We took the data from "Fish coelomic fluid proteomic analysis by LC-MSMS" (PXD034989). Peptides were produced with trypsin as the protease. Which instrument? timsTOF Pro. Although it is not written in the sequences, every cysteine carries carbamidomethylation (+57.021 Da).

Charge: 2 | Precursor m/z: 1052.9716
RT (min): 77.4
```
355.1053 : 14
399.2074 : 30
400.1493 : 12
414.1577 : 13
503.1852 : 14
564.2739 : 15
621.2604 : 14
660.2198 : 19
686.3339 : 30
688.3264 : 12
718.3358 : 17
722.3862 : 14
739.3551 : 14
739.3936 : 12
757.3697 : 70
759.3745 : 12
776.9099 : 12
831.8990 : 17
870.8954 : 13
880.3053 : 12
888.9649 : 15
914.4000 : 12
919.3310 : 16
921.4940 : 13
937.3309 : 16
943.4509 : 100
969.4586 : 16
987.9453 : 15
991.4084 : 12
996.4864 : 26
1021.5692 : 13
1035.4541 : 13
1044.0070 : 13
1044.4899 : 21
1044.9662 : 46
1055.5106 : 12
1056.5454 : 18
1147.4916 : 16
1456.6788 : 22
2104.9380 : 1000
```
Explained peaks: 399.2074 = y3 +HSR; 686.3339 = y5 +TW; 757.3697 = y6 +A; 943.4509 = y7 +W; 1456.6788 = y12; 739.3551 = y6-H2O; 2104.9380 = prec
Call: DSQNGFDDGIIWATWHSR [90%]
PTMs: none
Elemental formula: C93H129N27O30
Precursor mass error: -5.3 ppm
Explained intensity: 71%
Bond coverage: 5 of 17
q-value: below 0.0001
Precursor neutral mass: 2103.929 Da